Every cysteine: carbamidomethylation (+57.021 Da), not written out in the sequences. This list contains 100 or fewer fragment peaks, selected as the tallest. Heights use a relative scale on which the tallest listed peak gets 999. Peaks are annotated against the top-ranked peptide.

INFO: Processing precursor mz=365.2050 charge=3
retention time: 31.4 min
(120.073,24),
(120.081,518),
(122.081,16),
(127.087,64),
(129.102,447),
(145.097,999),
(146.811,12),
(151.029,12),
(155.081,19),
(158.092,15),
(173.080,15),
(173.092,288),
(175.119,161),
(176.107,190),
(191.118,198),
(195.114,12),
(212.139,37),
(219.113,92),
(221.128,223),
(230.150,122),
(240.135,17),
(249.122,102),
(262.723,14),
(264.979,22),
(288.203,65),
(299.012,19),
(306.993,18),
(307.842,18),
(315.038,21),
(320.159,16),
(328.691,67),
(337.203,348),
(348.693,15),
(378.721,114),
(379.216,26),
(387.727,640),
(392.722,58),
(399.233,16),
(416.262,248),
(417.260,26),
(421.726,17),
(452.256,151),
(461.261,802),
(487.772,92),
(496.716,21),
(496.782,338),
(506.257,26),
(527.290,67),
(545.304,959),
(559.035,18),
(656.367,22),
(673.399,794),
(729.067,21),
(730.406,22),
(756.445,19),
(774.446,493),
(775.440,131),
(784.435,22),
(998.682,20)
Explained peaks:
175.12: y1 +R
288.20: y2 +L
416.26: y3 +Q
545.30: y4 +E
673.40: y5 +K
337.20: y5(2+)
774.45: y6 +T
387.73: y6(2+)
461.26: y7(2+) +F
307.84: y7(3+)
496.78: y8(2+) +A
173.09: b2 +TA
320.16: b3 +F
158.09: y1-NH3
399.23: y3-NH3
527.29: y4-H2O
656.37: y5-NH3
328.69: y5-NH3(2+)
378.72: y6-H2O(2+)
379.22: y6-NH3(2+)
452.26: y7-H2O(2+)
487.77: y8-H2O(2+)
155.08: b2-H2O
145.10: a2
191.12: AF-CO internal
212.14: TK-H2O internal
219.11: AF internal
221.13: FT-CO internal
230.15: TK internal
249.12: FT internal
506.26: FTKE internal
120.08: imm. F
Best match: TAFTKEQLR
P(correct): 0.70
Could also be: TAFTKEQIR (confidence 0.30)

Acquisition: The sample was sourced from Homo sapiens. Proteins were subjected to digestion with trypsin. MS/MS fragmentation: HCD.